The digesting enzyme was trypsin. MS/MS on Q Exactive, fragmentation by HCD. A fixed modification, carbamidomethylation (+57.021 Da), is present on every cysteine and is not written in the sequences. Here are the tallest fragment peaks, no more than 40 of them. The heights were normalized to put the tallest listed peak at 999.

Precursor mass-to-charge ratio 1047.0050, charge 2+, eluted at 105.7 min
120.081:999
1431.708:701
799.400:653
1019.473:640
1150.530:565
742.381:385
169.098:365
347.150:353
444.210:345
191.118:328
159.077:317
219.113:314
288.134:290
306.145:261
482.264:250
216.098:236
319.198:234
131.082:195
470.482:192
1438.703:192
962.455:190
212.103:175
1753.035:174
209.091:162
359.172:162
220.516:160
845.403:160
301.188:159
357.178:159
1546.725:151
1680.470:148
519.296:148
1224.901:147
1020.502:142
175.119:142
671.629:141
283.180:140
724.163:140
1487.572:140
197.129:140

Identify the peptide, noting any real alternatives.
FASAGLDPAIMGYGPYYATK, probability 99%

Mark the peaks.
319.198 y3, 482.264 y4, 742.381 y6, 799.400 y7, 962.455 y8, 1019.473 y9, 1150.530 y10, 1431.708 y13, 1546.725 y14, 219.113 b2, 306.145 b3, 301.188 y3-H2O, 288.134 b3-H2O, 359.172 b4-H2O, 191.118 a2, 131.082 int(AS-CO), 159.077 int(AS), 169.098 int(PA), 216.098 int(SAG), 357.178 int(AGLD), 120.081 imm. F